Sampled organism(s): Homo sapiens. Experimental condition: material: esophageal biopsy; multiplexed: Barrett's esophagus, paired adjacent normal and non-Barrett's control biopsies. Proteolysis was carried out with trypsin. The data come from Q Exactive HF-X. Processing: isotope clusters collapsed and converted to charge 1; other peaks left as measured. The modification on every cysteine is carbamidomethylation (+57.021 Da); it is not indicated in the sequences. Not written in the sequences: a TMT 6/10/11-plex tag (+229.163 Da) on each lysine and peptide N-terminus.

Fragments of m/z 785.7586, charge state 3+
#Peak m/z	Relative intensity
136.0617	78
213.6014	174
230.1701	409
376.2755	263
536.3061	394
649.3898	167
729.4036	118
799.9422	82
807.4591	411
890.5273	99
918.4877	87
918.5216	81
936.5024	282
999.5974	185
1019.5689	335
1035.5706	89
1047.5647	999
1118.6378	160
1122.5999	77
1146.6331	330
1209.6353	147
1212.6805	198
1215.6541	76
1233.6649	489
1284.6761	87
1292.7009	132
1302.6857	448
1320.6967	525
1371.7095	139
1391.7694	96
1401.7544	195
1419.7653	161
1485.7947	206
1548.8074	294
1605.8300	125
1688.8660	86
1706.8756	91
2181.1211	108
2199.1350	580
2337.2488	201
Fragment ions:
- 230.1701: intact tag
- 376.2755: y1
- 536.3061: y2
- 649.3898: y3
- 807.4591: y5
- 890.5273: a4
- 918.4877: y6-H2O
- 918.5216: b4
- 936.5024: y6
- 1019.5689: a5
- 1035.5706: y7
- 1047.5647: b5
- 1118.6378: a6
- 1122.5999: y8
- 1146.6331: b6
- 1209.6353: y9
- 1215.6541: b7-H2O
- 1233.6649: b7
- 1292.7009: a8
- 1302.6857: b8-H2O
- 1320.6967: b8
- 1391.7694: a9
- 1401.7544: b9-H2O
- 1419.7653: b9
- 1548.8074: b10
- 1605.8300: b11
- 1688.8660: b12-H2O
- 1706.8756: b12
Call: KGNCEVSSVEGTLCK
Certainty: high
PTMs: only the fixed ones; Monoisotopic mass: 2354.2543 Da; Precursor mass error: -0.1 ppm; Explained intensity: 77%; Bonds covered: 11 of 14; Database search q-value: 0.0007; Measured neutral mass: 2354.254 Da; Residues the ladder does not order: K1-C4